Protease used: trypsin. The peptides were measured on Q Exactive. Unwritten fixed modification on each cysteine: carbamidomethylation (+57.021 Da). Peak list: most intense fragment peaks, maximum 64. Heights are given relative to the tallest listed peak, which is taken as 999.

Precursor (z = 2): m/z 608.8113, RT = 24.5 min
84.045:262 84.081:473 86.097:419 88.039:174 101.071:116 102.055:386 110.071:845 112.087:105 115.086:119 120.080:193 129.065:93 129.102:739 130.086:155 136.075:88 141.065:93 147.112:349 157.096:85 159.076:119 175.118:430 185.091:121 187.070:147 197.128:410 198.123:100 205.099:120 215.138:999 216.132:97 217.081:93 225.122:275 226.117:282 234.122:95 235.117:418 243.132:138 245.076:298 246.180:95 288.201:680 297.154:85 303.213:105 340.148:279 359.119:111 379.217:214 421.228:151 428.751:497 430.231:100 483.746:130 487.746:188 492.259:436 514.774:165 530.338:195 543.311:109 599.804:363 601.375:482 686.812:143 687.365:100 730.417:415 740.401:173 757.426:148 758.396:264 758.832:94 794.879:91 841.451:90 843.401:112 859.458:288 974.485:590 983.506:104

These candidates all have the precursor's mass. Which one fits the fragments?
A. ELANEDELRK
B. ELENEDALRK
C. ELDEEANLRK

Candidate C: ELDEEANLRK.

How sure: near certain, 99%
Fragment ions: 84.045 imm. E-H2O; 84.081 imm. K-NH3; 86.097 imm. L/I; 88.039 imm. D; 102.055 a1; 112.087 imm. R-NH3; 129.102 y1-H2O; 130.086 y1-NH3; 147.112 y1; 215.138 a2; 225.122 b2-H2O; 243.132 b2; 303.213 y2; 340.148 b3-H2O; 421.228 y7-H2O^2; 430.231 y7^2; 487.746 y8^2; 530.338 y4; 599.804 prec-H2O^2; 601.375 y5; 730.417 y6; 841.451 y7-H2O; 859.458 y7; 974.485 y8